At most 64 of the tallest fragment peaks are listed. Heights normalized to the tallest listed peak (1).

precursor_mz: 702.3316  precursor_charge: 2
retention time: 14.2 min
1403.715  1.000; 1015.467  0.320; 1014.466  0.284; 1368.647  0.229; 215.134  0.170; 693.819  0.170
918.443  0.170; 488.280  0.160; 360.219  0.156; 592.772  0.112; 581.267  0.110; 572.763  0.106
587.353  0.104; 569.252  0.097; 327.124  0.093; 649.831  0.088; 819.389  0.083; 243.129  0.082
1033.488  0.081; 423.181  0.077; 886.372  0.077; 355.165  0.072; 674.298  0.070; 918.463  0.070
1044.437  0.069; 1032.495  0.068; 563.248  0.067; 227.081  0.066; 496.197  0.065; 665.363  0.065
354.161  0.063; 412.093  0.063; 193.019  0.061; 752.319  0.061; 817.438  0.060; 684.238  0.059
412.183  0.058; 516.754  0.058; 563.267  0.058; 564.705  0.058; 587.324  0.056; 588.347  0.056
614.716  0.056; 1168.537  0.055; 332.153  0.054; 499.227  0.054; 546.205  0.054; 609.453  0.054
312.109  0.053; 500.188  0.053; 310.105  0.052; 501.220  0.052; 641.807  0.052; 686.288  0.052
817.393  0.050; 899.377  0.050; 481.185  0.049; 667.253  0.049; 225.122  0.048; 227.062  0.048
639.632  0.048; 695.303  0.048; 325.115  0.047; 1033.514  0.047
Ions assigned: y4 = 360.219, y5 = 488.280, y6 = 587.353, y8 = 817.393, y9 = 918.443, y10 = 1032.495, y10²⁺ = 516.754, y11²⁺ = 581.267, b2 = 243.129, b9 = 1044.437, y10-H2O = 1014.466, y10-NH3 = 1015.467, y11-NH3²⁺ = 572.763, b2-H2O = 225.122, b3-H2O = 354.161, b5-H2O = 569.252, b8-NH3 = 899.377, a2 = 215.134, precursor-NH3²⁺ = 693.819
Interpretation: ELENTDDVQAAAK, 99%
Mods: none
Monoisotopic mass: 1402.6576 Da
Error: -6.4 ppm
Backbone bonds with an ion: 7 of 12
Specificity: one end was not made by the enzyme
Order taken from the database: E1-L2, A10-K13

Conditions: Protein digestion was performed with trypsin.